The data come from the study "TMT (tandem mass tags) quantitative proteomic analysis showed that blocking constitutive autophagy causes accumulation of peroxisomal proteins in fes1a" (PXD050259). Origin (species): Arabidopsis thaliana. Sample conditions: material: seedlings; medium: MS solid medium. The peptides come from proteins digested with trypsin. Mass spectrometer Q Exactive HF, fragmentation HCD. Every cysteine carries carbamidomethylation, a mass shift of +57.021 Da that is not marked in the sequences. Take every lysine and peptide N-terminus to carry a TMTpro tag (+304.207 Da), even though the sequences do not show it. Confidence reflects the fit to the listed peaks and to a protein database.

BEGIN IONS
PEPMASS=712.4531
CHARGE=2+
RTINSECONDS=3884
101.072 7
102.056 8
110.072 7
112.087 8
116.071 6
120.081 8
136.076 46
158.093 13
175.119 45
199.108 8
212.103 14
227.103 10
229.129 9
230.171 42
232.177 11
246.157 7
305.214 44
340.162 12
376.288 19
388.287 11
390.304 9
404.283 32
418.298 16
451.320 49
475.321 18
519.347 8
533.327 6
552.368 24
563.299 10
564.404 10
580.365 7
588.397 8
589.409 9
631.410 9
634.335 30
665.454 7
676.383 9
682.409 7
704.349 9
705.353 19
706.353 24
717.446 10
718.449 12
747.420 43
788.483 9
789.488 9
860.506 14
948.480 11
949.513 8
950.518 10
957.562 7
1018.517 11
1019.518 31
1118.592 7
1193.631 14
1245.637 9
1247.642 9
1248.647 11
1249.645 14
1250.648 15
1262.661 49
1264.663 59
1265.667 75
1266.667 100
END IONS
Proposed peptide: LEEAIIK, more likely than not, 80%; VDLDLIK, less likely, 10%
Interpreted peaks (first sequence): y1 451.320, y2 564.404, b1 418.298, b3 676.383, b4 747.420, b5 860.506, a1 390.304, a2 519.347, immonium E 102.056, intact tag 305.214